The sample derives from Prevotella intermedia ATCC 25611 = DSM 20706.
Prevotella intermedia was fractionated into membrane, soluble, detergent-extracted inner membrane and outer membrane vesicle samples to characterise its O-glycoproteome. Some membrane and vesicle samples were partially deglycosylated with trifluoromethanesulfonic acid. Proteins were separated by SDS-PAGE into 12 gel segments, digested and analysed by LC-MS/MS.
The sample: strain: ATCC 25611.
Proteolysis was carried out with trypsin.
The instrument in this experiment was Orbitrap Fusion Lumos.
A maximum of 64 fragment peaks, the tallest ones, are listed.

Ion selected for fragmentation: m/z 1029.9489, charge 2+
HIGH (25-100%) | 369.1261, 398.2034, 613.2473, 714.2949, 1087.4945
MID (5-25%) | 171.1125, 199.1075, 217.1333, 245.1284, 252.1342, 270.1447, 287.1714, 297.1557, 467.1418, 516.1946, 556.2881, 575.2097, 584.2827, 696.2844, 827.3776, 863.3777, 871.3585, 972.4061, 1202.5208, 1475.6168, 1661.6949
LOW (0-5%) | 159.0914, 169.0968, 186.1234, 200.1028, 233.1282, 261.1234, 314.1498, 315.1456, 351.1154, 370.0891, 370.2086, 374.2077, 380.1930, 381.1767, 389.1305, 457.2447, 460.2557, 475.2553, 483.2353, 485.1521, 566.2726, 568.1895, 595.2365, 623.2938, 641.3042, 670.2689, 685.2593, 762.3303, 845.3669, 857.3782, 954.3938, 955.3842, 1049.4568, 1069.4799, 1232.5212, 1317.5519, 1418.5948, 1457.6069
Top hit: TPAQWGTDDPYLTPFC[Cysteinyl]K (highly likely)
Chemical formula: C92H131N21O29S2 | Theoretical neutral mass: 2057.8863 Da | Precursor mass error: -1.5 ppm | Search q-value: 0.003 | Measured neutral mass: 2057.883 Da | Order not fixed by the main ion series: T1-P2, P10-Y11, C16-K17
Matched peaks: {"159.0914": "imm(W)", "169.0968": "int(PA)", "171.1125": "a(2)+", "199.1075": "b(2)+", "200.1028": "int(AQ)", "217.1333": "int(PF-CO)", "233.1282": "int(PY-CO)", "245.1284": "int(PF)", "252.1342": "b(3)-H2O+", "261.1234": "int(PY)", "270.1447": "b(3)+", "297.1557": "int(PAQ)", "315.1456": "int(QW)", "351.1154": "y(2)-H2O+", "369.1261": "y(2)+", "370.0891": "int(FC[Cysteinyl])", "370.2086": "a(4)+", "374.2077": "int(PYL)", "380.1930": "b(4)-H2O+", "381.1767": "b(4)-NH3+", "389.1305": "int(GTDD)", "398.2034": "b(4)+", "467.1418": "int(PFC[Cysteinyl])", "475.2553": "int(PYLT)", "483.2353": "int(PAQW)", "516.1946": "y(3)+", "556.2881": "a(5)+", "566.2726": "b(5)-H2O+", "568.1895": "int(TPFC[Cysteinyl])", "584.2827": "b(5)+", "595.2365": "y(4)-H2O+", "613.2473": "y(4)+", "623.2938": "b(6)-H2O+", "641.3042": "b(6)+", "696.2844": "y(5)-H2O+", "714.2949": "y(5)+", "827.3776": "y(6)+", "857.3782": "b(8)+", "954.3938": "b(9)-H2O+", "955.3842": "b(9)-NH3+", "972.4061": "b(9)+", "1087.4945": "y(8)+", "1202.5208": "y(9)+", "1232.5212": "b(11)+", "1317.5519": "y(10)+", "1418.5948": "y(11)+", "1457.6069": "y(12)-H2O+", "1475.6168": "y(12)+", "1661.6949": "y(13)+"}